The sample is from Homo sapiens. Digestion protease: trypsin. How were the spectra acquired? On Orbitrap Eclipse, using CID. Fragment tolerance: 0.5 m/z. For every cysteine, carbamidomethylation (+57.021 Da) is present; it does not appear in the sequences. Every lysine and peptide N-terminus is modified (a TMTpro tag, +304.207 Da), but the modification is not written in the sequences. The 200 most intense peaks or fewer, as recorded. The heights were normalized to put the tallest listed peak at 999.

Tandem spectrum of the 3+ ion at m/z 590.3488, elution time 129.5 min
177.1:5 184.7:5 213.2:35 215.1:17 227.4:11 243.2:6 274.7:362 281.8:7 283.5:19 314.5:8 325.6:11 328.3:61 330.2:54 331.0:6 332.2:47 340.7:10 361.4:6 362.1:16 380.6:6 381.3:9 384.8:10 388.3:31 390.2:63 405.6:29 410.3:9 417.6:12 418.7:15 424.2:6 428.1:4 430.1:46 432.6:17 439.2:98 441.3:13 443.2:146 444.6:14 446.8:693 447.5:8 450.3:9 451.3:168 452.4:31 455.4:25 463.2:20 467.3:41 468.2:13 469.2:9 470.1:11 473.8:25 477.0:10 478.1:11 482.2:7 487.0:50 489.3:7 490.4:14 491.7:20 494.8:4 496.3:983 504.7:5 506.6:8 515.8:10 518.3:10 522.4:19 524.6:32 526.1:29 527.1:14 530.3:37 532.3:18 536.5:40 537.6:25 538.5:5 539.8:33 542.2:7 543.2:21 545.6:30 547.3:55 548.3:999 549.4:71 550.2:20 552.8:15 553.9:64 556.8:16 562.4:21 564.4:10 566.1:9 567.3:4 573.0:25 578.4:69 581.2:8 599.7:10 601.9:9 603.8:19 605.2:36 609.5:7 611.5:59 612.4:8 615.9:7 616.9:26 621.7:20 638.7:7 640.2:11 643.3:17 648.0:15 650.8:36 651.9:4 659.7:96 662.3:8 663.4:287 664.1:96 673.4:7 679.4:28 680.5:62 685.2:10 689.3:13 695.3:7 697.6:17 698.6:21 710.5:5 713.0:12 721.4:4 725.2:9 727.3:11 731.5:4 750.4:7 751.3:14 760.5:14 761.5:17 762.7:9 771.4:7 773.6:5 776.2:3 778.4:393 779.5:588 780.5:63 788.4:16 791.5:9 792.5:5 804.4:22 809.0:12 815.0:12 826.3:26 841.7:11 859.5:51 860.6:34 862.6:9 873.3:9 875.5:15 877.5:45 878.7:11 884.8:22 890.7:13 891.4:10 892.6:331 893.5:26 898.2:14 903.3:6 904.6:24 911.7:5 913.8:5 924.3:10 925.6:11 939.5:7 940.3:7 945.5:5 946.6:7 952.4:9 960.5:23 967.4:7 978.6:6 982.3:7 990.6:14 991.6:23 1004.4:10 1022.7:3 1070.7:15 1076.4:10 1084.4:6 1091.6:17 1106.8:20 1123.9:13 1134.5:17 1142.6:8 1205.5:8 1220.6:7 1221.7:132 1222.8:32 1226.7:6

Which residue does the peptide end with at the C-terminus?
Lysine (K).

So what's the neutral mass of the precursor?
Using (m/z − 1.00728) × 3, the mass is 1768.025 Da.

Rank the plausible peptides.
DLFVIVDDPK
Estimated probability: 0.99
Other candidates: n/a

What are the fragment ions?
274.7  y2(2+)
439.2  y5(2+)
446.8  b5(2+)
451.3  y1
452.4  y1 isotope
548.3  y2
549.4  y2 isotope
553.9  b7(2+)
611.5  b8(2+)
659.7  b9(2+)
663.4  y3
680.5  b3
778.4  y4
779.5  b4
780.5  b4 isotope
859.5  y5-18
860.6  y5-18 isotope
877.5  y5
878.7  y5 isotope
892.6  b5
893.5  b5 isotope
991.6  b6
1106.8  b7
1221.7  b8
1222.8  b8 isotope

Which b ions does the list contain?
b3, b4, b5, b6, b7, b8 and b9.

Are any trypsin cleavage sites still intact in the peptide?
It has none.

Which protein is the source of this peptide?
Sorting nexin-30 (SNX30, Q5VWJ9), residues 90 to 99.